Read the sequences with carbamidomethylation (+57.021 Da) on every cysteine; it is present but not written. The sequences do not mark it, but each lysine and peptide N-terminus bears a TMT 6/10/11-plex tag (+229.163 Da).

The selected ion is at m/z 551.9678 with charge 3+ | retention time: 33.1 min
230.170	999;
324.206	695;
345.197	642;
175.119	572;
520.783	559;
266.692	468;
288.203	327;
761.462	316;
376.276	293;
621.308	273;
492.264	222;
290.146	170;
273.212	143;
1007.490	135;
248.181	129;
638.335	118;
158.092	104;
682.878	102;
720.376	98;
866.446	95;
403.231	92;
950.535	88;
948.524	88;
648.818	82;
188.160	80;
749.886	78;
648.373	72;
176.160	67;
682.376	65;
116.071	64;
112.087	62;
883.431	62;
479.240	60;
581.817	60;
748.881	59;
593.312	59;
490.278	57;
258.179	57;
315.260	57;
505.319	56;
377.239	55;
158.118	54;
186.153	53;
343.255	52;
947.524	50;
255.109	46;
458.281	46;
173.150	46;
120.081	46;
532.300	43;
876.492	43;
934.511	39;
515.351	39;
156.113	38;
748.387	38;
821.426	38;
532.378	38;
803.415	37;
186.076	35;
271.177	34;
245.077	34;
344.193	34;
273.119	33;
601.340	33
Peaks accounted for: 376.276 = y1; 532.378 = y2; 266.692 = y2++; 324.206 = y3++; 934.511 = y6; 345.197 = y7+++; 581.817 = y8++; 377.239 = b1; 492.264 = b2; 621.308 = b3; 720.376 = b4; 821.426 = b5; 1007.490 = b7; 515.351 = y2-NH3; 258.179 = y2-NH3++; 803.415 = b5-H2O; 593.312 = a3; 112.087 = R-NH3 immonium; 120.081 = F immonium; 230.170 = intact tag
Assignment: FDEVTADDRK (0.99)
Mods: only the fixed ones
Formula: C66[13C]8H118N16[15N]2O24
Monoisotopic mass: 1652.8775 Da
Explained intensity: 49%
Bond coverage: 8 of 9
Precursor neutral mass: 1652.882 Da
Specificity: one end was not made by the enzyme
Residues whose order the peaks leave open: A6-D7

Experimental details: The analysed material came from Mus musculus. Sample conditions: strain: C57BL/6 background; material: tibialis anterior muscle; health: mixed: healthy and Duchenne muscular dystrophy models; time: 16 weeks of age; multiplexed genotypes: wild type, mdx, mdx52 (3 mice each); fraction: IEF fraction 28. Protease used: trypsin. The peptide ions were fragmented by HCD; the mass spectrometer was Q Exactive.